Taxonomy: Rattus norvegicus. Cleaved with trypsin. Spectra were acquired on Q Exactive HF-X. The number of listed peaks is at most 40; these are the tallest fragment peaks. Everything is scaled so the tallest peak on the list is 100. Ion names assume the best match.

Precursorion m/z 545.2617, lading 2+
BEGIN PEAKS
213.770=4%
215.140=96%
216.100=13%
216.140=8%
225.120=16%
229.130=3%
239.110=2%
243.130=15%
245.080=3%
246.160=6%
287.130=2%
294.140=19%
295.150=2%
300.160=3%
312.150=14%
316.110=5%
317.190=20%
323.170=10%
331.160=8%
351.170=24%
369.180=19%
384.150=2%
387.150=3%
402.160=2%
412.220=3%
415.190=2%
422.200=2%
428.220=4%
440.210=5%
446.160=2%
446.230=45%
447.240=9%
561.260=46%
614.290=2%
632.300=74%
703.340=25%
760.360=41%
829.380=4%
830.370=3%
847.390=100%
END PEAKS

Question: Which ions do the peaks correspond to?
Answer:
- a2, 215.140
- internal-SGA, 216.100
- b2-H2O, 225.120
- y2-NH3, 229.130
- b2, 243.130
- y2, 246.160
- b3-H2O, 312.150
- y3, 317.190
- b4-H2O, 369.180
- internal-AADE, 387.150
- y9-H2O^2, 415.190
- y4-H2O, 428.220
- b5-H2O, 440.210
- y4, 446.230
- y5, 561.260
- y6-H2O, 614.290
- y6, 632.300
- y7, 703.340
- y8, 760.360
- y9-H2O, 829.380
- y9-NH3, 830.370
- y9, 847.390

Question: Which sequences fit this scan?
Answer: ELSGAADEAAR
Confidence in the match: 99%